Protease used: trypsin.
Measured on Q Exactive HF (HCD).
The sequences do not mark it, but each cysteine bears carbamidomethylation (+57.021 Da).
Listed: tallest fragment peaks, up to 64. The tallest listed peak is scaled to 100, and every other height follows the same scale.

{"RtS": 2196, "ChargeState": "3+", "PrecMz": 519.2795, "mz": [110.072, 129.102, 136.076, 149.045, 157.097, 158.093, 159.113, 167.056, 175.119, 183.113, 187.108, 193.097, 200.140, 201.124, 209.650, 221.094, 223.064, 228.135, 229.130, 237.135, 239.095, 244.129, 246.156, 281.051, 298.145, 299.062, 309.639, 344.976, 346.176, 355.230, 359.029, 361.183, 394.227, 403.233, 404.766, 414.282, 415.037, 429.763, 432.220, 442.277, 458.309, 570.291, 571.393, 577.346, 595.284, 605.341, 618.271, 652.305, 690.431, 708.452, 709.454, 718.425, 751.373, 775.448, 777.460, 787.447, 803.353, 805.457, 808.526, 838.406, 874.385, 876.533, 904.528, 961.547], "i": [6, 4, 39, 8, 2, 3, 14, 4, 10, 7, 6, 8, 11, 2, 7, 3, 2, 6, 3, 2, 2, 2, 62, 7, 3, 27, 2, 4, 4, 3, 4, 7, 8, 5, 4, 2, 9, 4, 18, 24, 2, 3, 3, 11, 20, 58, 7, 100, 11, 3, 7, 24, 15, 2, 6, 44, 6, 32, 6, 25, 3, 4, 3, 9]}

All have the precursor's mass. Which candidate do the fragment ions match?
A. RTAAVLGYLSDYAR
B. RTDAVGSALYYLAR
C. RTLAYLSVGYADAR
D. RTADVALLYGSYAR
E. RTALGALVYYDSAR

RTLAYLSVGYADAR, option C. b and y ions with a match: 2 for A, 2 for B, 16 for C, 2 for D and 3 for E.

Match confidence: 0.99
Marked peaks:
y6	652.305
y2	246.156
b5	605.341
b7-H2O	787.447
Y immonium	136.076
b7	805.457
y8	838.406
b6	718.425
b4	442.277
y5	595.284
y4	432.220
y7	751.373
internal SV-CO	159.113
a6	690.431
y1	175.119
b9	961.547
internal GY-CO	193.097
b7-H2O++	394.227
internal LS-H2O	183.113
y3	361.183
a7	777.460
internal SV	187.108
b7++	403.233
a8	876.533
internal VG-CO	129.102
b8	904.528
y1-NH3	158.093
internal GY	221.094
y2-NH3	229.130
y5++	298.145
internal SVG	244.129
a4	414.282
internal LS	201.124
internal VG	157.097
Probably mixed in: NIVHLVLAR/2 at m/z 517.83, with b2 228.135, y4 458.309, y5 571.393, b5 577.346, y6 708.452